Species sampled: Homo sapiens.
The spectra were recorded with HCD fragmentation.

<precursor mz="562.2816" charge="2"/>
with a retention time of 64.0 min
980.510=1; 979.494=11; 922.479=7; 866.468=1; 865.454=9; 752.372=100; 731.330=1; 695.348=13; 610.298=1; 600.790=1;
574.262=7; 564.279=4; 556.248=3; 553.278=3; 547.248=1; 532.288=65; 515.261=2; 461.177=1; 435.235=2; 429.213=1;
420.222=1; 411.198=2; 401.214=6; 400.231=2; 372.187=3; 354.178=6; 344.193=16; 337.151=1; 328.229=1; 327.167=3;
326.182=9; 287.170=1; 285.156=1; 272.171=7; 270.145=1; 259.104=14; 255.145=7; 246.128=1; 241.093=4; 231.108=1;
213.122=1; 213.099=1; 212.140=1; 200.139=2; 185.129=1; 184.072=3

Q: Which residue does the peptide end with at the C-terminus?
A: R, arginine.

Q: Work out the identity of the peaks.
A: 272.171 -> y2 +PR, 435.235 -> y3 +Y, 532.288 -> y4 +P, 695.348 -> y5 +Y, 752.372 -> y6 +G, 865.454 -> y7 +I, 922.479 -> y8 +G, 979.494 -> y9 +G, 259.104 -> b4, 372.187 -> b5 +I, 429.213 -> b6 +G, 255.145 -> y2-NH3, 515.261 -> y4-NH3, 184.072 -> b3-H2O, 241.093 -> b4-H2O, 354.178 -> b5-H2O, 411.198 -> b6-H2O, 574.262 -> b7-H2O, 231.108 -> a4, 344.193 -> a5, 401.214 -> a6, 553.278 -> precursor-H2O²⁺, 285.156 -> internal GGIG

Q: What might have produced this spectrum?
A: GSGGIGYPYPR
Confidence in the match: 99%

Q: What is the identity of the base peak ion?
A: The peak at m/z 752.372 is y6: the last 6 residues (GYPYPR), charge 1+.

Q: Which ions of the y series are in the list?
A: y2, y3, y4, y5, y6, y7, y8 and y9.

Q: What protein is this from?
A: Heterogeneous nuclear ribonucleoprotein U (HNRNPU, Q00839), residues 745 to 755.